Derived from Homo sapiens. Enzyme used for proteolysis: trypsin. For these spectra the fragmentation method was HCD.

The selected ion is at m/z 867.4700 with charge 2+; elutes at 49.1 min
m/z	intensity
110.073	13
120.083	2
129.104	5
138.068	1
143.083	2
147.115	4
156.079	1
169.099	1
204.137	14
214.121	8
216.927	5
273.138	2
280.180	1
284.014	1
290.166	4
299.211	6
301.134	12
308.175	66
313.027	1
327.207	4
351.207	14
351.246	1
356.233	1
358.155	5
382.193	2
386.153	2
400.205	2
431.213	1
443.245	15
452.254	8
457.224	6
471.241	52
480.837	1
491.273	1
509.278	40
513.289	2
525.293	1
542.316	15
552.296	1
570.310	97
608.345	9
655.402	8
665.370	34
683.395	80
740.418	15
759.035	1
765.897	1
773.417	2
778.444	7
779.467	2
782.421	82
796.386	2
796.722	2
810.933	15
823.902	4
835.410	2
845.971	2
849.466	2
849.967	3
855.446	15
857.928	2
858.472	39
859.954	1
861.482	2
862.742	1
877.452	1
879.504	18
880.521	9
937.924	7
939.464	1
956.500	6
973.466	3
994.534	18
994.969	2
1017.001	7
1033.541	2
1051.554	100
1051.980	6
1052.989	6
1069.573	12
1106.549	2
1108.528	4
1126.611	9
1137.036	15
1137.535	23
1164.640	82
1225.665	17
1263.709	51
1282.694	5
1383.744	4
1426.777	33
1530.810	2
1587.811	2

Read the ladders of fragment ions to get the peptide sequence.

A precursor at m/z 867.4700 with charge 2+ means a neutral mass of 1732.925 Da.

The y series is read from the C-terminus and starts from water plus a proton (19.018):
y1 147.115: +128.097 = K
y2 204.137: +57.022 = G
y3 351.207: +147.070 = F
y4 452.254: +101.047 = T
y5 509.278: +57.024 = G
y6 608.345: +99.067 = V
y7 665.370: +57.025 = G
y9 879.504: +214.134 = a mass that would fit L/I + T
y10 994.534: +115.030 = D
y11 1051.554: +57.020 = G
y12 1164.640: +113.086 = L/I
y13 1263.709: +99.069 = V
y14 1426.777: +163.068 = Y
MH+ minus the last y ion: 307.16 = a stretch that the mass alone does not identify

b ladder, read from the N-terminal end, beginning with a proton (1.007):
b(n) 308.175: +307.168 = a stretch that the mass alone does not identify
b(n) 471.241: +163.066 = Y
b(n) 570.310: +99.069 = V
b(n) 683.395: +113.085 = L/I
b(n) 740.418: +57.023 = G
b(n) 855.446: +115.028 = D
b(n) 956.500: +101.054 = T
b(n) 1069.573: +113.073 = L/I
b(n) 1126.611: +57.038 = G
b(n) 1225.665: +99.054 = V
b(n) 1282.694: +57.029 = G
b(n) 1383.744: +101.050 = T
b(n) 1530.810: +147.066 = F
Step from the last b ion to MH+ less water: 185.11 = a mass that would fit G + K

These steps get as far as [307.168]YVLGDTLGVGTFGK, leaving the gaps open. Leu and Ile weigh the same, so both are written L.

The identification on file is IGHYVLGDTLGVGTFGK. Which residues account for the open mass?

307.168 = IGH (calculated 307.164)
Peptide mass: 1732.915 Da (calculated).

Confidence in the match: 99%
Annotation: 147.115 y1, 204.137 y2, 351.207 y3, 452.254 y4, 509.278 y5, 608.345 y6, 665.370 y7, 879.504 y9, 994.534 y10, 1051.554 y11, 1164.640 y12, 1263.709 y13, 1426.777 y14, 782.421 y15(2+), 810.933 y16(2+), 308.175 b3, 471.241 b4, 570.310 b5, 683.395 b6, 740.418 b7, 855.446 b8, 956.500 b9, 1069.573 b10, 1126.611 b11, 1225.665 b12, 1282.694 b13, 1383.744 b14, 1530.810 b15, 129.104 y1-18, 1033.541 y11-18, 773.417 y15-18(2+), 290.166 b3-18, 552.296 b5-18, 280.180 a3, 443.245 a4, 542.316 a5, 655.402 a6, 858.472 p-18(2+), 214.121 int. GVG, 273.138 int. HY-28, 301.134 int. HY, 327.207 int. LGVG, 358.155 int. GHY, 400.205 int. HYV, 457.224 int. GHYV, 513.289 int. HYVL, 110.073 imm(H), 120.083 imm(F)